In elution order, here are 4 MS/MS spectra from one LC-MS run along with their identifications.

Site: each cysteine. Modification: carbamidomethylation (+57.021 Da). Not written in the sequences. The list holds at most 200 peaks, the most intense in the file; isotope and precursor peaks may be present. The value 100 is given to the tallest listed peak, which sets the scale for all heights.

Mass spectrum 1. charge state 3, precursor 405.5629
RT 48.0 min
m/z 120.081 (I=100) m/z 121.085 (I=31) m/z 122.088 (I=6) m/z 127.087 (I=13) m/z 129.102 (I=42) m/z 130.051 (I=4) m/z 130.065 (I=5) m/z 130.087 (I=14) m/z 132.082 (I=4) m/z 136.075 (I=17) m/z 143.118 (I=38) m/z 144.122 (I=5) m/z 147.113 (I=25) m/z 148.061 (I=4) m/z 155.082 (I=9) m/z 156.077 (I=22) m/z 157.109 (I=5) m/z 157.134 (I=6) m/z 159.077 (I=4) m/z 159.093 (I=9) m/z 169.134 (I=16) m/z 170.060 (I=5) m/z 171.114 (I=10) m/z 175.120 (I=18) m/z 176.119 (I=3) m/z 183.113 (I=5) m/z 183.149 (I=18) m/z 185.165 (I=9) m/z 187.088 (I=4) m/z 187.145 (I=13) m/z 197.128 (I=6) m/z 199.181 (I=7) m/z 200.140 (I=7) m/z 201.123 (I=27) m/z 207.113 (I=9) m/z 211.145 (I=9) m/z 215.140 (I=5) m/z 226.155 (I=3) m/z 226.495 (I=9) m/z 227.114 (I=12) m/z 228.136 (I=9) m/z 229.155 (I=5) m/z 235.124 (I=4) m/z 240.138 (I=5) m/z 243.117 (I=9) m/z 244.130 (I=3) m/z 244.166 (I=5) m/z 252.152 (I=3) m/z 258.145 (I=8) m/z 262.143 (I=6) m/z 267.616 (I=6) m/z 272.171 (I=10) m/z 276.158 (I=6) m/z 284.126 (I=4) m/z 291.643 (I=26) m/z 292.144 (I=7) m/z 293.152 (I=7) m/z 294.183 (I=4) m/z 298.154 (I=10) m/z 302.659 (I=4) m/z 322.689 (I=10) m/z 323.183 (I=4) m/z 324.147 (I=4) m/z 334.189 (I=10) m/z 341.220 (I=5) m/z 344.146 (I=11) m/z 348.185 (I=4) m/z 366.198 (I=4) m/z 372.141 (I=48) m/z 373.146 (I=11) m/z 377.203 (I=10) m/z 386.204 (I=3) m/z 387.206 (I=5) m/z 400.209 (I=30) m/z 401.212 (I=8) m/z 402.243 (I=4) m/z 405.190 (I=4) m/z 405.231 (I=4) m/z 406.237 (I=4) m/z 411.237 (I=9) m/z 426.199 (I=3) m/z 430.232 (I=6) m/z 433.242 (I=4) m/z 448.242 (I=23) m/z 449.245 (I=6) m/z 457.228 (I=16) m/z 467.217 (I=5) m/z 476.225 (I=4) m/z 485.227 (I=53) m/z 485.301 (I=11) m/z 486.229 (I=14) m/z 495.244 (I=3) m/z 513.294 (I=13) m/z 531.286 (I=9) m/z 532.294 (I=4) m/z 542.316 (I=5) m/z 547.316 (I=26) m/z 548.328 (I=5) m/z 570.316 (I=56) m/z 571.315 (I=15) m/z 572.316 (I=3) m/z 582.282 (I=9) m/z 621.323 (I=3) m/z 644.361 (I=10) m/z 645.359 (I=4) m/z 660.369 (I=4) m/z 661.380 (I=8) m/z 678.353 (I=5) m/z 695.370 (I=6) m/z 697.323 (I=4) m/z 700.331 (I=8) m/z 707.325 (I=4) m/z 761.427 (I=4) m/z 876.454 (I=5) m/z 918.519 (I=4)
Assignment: RWGLGPVATEK via the M+1 peak
How sure: confident
Lower-ranked matches: none found
Formula: C55H88N16O15
Observed mass: 1213.667 Da (M+1 peak)
Order taken from the database: R1-G3
Marked peaks: 129.102 (y(1)-H2O), 130.087 (y(1)-NH3), 147.113 (y(1)), 159.093 (W immonium), 228.136 (internal-GLG), 258.145 (y(2)-H2O), 276.158 (y(2)), 322.689 (y(6) 2+), 334.189 (b(6) 2+), 377.203 (y(3)), 400.209 (b(3)), 401.212 (b(3) M+1), 405.231 (precursor 3+), 430.232 (y(4)-H2O), 448.242 (y(4)), 449.245 (y(4) M+1), 485.301 (a(4)), 513.294 (b(4)), 547.316 (y(5)), 570.316 (b(5)), 571.315 (b(5) M+1), 572.316 (b(5) M+2), 644.361 (y(6)), 645.359 (y(6) M+1)

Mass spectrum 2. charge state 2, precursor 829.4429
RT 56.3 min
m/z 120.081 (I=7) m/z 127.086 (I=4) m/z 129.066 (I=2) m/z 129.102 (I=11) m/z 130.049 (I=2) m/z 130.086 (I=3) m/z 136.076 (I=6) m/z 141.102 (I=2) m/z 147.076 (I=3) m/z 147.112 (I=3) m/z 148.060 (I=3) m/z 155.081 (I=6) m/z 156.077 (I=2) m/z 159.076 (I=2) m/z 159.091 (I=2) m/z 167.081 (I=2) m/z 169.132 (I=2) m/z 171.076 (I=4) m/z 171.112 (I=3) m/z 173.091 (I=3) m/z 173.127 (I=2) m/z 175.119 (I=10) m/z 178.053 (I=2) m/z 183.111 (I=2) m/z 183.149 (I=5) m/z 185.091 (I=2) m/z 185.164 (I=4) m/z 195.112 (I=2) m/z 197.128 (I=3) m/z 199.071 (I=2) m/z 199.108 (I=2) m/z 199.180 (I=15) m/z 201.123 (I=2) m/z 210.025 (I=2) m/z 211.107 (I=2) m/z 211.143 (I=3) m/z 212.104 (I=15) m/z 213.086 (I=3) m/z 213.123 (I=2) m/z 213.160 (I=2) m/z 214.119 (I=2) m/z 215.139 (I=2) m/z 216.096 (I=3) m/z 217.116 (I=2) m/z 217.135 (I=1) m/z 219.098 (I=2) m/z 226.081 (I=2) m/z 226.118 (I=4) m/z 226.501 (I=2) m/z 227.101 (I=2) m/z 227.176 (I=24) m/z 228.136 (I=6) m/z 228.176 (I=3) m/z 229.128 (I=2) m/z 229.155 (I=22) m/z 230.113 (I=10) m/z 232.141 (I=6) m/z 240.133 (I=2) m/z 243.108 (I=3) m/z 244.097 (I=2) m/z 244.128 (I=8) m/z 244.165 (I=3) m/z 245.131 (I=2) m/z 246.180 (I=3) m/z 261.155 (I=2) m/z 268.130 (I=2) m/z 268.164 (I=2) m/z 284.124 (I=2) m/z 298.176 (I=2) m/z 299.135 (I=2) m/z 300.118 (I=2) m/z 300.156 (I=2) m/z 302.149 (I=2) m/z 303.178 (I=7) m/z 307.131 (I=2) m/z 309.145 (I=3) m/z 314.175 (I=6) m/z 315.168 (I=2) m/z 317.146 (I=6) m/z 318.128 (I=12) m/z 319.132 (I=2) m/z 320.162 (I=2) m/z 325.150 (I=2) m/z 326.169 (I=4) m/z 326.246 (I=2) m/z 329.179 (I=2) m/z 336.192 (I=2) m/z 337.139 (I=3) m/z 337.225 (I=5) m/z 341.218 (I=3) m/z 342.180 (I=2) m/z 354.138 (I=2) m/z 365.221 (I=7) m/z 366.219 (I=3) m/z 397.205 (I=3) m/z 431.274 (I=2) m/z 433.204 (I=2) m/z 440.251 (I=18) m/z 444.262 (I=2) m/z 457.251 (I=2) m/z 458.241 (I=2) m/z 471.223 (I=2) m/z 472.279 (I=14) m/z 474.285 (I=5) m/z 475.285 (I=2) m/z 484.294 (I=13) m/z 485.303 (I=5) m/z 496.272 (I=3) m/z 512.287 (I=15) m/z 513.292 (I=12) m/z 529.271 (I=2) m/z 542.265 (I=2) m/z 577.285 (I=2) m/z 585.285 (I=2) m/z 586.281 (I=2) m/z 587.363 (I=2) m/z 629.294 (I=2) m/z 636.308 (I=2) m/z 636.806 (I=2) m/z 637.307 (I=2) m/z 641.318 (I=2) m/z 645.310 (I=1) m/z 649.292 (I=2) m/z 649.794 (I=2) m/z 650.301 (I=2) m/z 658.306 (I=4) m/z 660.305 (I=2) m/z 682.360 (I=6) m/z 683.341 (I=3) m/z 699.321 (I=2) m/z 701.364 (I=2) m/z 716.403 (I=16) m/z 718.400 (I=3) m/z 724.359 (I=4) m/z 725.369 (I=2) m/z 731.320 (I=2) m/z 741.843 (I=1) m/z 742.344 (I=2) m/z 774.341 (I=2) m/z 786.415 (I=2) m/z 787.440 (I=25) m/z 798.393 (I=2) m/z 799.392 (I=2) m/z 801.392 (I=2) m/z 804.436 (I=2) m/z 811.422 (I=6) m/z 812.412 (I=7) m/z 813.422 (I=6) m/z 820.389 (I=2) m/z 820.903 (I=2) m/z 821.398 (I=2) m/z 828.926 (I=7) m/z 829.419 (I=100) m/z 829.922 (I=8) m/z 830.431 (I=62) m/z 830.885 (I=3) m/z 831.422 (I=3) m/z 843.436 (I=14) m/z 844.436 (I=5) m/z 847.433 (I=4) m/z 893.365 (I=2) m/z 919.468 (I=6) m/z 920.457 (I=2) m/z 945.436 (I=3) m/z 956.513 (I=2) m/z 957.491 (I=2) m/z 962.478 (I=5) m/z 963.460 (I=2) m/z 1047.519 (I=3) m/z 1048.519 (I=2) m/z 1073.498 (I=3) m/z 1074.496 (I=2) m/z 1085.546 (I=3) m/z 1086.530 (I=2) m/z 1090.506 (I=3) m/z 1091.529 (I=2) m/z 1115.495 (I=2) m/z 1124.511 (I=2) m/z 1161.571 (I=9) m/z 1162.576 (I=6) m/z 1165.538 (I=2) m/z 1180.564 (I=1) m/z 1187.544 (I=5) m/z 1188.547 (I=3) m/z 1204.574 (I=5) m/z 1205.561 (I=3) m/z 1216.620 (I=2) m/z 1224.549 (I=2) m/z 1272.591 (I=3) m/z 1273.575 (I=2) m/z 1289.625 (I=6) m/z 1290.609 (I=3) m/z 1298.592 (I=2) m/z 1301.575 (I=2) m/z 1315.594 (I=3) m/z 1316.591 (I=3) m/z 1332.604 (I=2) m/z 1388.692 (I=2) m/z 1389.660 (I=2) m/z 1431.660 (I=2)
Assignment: LLVQNQDEMIK[+43.0058]AGR
How sure: fairly confident
Lower-ranked matches: none found
Formula: C69H120N22O23S
Precursor error: +5.7 ppm
Observed mass: 1656.871 Da
Order taken from the database: N5-Q6, D7-E8, I10-K11
Marked peaks: 175.119 (y(1)), 199.180 (a(2)), 227.176 (b(2)), 228.176 (b(2) M+1), 232.141 (y(2)), 303.178 (y(3)), 326.246 (b(3)), 341.218 (internal-LVQ), 342.180 (internal-VQN), 457.251 (y(4)-NH3), 587.363 (y(5)), 658.306 (y(11)-NH3 2+), 718.400 (y(6)), 962.478 (y(8)), 1073.498 (y(9)-NH3), 1074.496 (y(9)-NH3 M+1), 1187.544 (y(10)-NH3), 1188.547 (y(10)-NH3 M+1), 1204.574 (y(10))

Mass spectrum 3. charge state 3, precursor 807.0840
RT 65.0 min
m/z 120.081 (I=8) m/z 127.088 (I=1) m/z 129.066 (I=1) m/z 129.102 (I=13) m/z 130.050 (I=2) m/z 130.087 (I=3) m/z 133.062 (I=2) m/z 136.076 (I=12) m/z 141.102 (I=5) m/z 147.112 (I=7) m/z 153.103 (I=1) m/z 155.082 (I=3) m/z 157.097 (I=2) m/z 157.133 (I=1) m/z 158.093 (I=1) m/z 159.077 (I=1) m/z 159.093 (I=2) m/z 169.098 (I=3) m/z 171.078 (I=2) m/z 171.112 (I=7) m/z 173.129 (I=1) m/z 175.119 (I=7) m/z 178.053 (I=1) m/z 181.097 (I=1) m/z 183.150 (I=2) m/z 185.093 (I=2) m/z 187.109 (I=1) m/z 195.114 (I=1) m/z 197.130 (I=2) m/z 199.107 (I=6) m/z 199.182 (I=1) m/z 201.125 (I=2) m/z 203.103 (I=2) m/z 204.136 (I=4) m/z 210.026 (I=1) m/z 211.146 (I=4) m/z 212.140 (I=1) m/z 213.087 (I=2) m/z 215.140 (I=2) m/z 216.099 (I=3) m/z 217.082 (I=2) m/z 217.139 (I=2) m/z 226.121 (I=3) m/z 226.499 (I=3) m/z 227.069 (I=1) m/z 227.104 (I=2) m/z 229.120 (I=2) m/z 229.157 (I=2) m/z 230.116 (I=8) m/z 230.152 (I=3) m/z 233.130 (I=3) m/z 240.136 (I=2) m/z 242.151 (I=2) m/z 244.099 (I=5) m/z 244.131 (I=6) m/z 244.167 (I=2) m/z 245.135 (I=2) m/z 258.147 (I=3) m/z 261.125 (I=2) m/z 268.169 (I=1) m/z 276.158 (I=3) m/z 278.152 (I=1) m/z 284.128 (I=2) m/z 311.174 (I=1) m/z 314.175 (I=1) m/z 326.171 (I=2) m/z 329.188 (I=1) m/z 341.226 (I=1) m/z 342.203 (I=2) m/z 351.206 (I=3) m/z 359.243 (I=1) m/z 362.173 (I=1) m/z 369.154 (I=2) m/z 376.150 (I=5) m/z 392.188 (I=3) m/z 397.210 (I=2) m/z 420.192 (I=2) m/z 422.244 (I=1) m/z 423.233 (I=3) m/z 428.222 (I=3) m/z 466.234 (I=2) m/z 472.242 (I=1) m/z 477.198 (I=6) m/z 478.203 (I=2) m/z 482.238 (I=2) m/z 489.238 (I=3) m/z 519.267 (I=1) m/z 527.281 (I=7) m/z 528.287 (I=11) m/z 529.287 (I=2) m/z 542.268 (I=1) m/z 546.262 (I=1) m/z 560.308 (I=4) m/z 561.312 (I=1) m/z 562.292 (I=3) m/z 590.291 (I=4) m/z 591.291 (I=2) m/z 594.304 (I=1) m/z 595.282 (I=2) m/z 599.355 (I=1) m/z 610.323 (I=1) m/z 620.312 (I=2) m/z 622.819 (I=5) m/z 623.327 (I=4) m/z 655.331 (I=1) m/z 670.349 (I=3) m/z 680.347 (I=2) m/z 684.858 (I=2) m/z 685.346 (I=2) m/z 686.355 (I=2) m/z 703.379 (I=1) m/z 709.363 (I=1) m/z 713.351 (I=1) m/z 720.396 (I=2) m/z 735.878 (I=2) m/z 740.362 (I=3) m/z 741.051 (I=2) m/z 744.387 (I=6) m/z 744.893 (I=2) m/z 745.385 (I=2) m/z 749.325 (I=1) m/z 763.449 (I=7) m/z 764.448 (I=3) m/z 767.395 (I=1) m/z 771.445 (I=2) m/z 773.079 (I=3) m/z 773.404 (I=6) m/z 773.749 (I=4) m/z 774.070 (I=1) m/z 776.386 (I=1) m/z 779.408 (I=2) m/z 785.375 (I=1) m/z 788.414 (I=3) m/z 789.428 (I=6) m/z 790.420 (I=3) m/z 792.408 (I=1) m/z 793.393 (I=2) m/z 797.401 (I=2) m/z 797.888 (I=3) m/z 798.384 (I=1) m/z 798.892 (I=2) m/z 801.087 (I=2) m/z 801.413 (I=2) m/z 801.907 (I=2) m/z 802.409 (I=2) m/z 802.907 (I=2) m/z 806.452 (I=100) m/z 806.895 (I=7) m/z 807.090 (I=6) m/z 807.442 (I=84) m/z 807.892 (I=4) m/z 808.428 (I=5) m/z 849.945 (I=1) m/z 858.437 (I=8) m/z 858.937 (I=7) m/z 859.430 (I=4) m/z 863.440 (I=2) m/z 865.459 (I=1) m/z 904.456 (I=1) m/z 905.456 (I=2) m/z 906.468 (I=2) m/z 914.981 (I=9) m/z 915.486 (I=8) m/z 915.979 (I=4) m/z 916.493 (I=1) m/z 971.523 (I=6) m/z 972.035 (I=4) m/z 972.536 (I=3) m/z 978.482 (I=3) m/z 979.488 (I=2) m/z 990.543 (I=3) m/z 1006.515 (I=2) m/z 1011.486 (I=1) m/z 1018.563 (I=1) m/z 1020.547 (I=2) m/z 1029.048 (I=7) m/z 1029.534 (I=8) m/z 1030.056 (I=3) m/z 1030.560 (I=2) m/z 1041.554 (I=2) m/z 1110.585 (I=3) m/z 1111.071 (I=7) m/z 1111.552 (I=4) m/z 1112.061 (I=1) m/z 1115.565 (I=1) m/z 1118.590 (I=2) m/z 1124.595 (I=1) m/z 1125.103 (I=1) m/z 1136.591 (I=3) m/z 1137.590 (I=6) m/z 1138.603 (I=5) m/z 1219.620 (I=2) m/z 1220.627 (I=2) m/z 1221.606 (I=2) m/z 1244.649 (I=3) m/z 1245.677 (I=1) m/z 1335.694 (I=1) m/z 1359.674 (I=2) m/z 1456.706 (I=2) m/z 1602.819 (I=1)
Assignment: TPYDIIIDKDSPRPGQQAFEK via the M+1 peak
How sure: confident
Lower-ranked matches: none found
Formula: C108H168N28O35
Observed mass: 2418.230 Da (M+1 peak)
Order taken from the database: T1-P2, S11-R13, P14-A18
Marked peaks: 120.081 (F immonium), 129.102 (y(1)-H2O), 130.087 (y(1)-NH3), 136.076 (Y immonium), 147.112 (y(1)), 171.112 (a(2)), 181.097 (b(2)-H2O), 199.107 (b(2)), 258.147 (y(2)-H2O), 276.158 (y(2)), 342.203 (internal-DII), 362.173 (b(3)), 376.150 (internal-PYD), 423.233 (y(3)), 472.242 (internal-IDKD), 477.198 (b(4)), 478.203 (b(4) M+1), 482.238 (internal-PGQQA), 489.238 (internal-PYDI), 562.292 (a(5)), 590.291 (b(5)), 591.291 (b(5) M+1), 622.819 (y(11) 2+), 680.347 (y(12) 2+), 685.346 (b(6)-H2O), 686.355 (b(6)-H2O M+1), 703.379 (b(6)), 735.878 (y(13)-NH3 2+), 744.387 (y(13) 2+), 744.893 (y(13) 2+ M+1), 793.393 (y(14)-NH3 2+), 801.087 (precursor-NH3 3+), 801.907 (y(14) 2+), 802.409 (y(14) 2+ M+1), 802.907 (y(14) 2+ M+2), 849.945 (y(15)-NH3 2+), 858.437 (y(15) 2+), 858.937 (y(15) 2+ M+1), 904.456 (y(8)), 905.456 (y(8) M+1), 906.468 (y(16)-NH3 2+), 914.981 (y(16) 2+), 915.486 (y(16) 2+ M+1), 971.523 (y(17) 2+), 1020.547 (y(18)-NH3 2+), 1029.048 (y(18) 2+), 1041.554 (b(9)-H2O), 1110.585 (y(19) 2+), 1136.591 (b(20) 2+), 1244.649 (y(11)), 1359.674 (y(12)), 1602.819 (y(14))

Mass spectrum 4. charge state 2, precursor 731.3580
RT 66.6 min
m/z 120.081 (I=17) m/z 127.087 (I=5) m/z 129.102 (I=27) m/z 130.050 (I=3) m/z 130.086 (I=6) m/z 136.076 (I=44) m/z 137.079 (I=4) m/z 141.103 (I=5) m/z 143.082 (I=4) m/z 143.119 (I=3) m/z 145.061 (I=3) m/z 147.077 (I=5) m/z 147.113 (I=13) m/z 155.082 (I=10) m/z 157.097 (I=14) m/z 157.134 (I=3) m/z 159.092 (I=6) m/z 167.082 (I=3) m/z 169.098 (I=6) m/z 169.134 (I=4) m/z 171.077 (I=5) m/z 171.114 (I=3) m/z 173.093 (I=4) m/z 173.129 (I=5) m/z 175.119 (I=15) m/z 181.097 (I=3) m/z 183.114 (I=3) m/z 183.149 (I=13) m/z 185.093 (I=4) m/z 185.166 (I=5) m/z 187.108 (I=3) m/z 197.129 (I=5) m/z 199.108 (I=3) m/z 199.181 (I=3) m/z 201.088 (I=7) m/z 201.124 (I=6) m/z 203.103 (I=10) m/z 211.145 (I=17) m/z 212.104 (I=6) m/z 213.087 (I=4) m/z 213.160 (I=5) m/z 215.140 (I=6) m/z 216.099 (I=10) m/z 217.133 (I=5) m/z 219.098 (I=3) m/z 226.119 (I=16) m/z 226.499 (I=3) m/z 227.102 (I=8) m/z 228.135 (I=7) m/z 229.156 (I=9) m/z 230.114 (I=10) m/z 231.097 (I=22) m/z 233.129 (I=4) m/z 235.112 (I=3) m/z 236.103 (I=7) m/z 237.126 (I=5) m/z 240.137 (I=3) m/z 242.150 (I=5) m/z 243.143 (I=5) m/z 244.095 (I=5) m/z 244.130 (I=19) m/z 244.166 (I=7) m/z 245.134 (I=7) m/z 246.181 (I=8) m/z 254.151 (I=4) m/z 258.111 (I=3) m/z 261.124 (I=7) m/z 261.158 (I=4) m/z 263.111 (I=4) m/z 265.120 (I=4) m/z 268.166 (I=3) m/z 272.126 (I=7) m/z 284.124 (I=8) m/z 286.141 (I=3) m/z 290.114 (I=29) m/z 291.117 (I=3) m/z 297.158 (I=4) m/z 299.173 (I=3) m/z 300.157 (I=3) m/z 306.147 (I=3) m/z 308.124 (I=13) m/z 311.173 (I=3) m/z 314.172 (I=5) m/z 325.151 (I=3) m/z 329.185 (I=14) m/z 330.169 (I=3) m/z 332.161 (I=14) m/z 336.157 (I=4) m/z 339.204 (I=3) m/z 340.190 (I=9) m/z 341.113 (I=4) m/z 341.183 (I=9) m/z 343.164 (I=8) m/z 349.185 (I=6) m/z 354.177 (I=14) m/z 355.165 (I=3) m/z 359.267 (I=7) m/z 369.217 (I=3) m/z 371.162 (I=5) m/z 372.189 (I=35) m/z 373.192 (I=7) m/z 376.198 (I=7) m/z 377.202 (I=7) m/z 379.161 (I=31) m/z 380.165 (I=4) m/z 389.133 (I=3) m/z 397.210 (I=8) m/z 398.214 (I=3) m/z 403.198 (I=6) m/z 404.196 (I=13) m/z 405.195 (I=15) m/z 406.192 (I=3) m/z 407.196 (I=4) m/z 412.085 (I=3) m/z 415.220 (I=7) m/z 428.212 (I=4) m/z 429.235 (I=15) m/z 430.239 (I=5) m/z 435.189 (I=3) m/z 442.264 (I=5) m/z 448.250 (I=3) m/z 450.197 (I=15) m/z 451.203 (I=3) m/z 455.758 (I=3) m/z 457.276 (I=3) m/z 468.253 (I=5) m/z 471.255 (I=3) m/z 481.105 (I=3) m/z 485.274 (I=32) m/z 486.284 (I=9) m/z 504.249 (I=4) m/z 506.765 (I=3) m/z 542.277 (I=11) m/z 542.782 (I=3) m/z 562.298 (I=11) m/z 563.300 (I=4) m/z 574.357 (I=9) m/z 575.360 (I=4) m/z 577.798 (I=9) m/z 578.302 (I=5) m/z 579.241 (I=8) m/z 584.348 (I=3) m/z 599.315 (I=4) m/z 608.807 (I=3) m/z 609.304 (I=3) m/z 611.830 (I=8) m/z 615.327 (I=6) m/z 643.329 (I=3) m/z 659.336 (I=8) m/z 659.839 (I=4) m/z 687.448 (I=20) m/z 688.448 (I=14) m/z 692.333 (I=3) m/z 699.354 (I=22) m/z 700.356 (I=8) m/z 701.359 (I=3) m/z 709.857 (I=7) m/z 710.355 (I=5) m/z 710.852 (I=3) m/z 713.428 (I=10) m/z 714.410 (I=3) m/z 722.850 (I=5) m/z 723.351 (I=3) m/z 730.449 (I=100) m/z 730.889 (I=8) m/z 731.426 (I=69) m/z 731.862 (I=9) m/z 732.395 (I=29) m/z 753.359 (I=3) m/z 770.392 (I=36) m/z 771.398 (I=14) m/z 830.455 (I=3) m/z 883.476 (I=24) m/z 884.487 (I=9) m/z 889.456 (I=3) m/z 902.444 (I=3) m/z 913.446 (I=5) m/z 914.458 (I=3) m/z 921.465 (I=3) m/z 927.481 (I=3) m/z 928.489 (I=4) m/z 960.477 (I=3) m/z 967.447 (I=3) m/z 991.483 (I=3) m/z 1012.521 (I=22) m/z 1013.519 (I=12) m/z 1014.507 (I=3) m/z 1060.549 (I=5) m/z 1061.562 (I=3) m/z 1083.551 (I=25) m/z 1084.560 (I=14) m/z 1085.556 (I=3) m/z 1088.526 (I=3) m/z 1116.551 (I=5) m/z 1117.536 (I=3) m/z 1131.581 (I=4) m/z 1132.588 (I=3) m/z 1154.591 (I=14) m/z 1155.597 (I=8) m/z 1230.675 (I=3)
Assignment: [+43.0058]-TYAAEIAHNVSSR
How sure: fairly confident
Lower-ranked matches: none found
Formula: C61H96N20O22
Precursor error: +0.4 ppm
Observed mass: 1460.701 Da
Order taken from the database: none
Marked peaks: 136.076 (Y immonium), 137.079 (Y immonium M+1), 145.061 (b(1)), 175.119 (y(1)), 272.126 (internal-AAE), 290.114 (b(2)-H2O), 291.117 (b(2)-H2O M+1), 306.147 (internal-YAA), 308.124 (b(2)), 314.172 (internal-AEI), 332.161 (y(3)-NH3), 349.185 (y(3)), 379.161 (b(3)), 380.165 (b(3) M+1), 430.239 (y(4)-H2O), 435.189 (internal-YAAE), 448.250 (y(4)), 450.197 (b(4)), 451.203 (b(4) M+1), 506.765 (y(9) 2+), 542.277 (y(10) 2+), 542.782 (y(10) 2+ M+1), 562.298 (y(5)), 563.300 (y(5) M+1), 577.798 (y(11) 2+), 578.302 (y(11) 2+ M+1), 579.241 (b(5)), 659.336 (y(12) 2+), 659.839 (y(12) 2+ M+1), 692.333 (b(6)), 699.354 (y(6)), 700.356 (y(6) M+1), 701.359 (y(6) M+2), 722.850 (precursor-NH3 2+), 723.351 (precursor-NH3 2+ M+1), 753.359 (y(7)-NH3), 770.392 (y(7)), 771.398 (y(7) M+1), 883.476 (y(8)), 884.487 (y(8) M+1), 1012.521 (y(9)), 1013.519 (y(9) M+1), 1083.551 (y(10)), 1084.560 (y(10) M+1), 1085.556 (y(10) M+2), 1154.591 (y(11)), 1155.597 (y(11) M+1)

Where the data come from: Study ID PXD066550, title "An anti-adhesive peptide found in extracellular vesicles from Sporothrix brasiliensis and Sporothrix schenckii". Sample from Sporothrix sp. Proteins were subjected to digestion with trypsin. The instrument in this experiment was Orbitrap Exploris 480; ions were fragmented by HCD.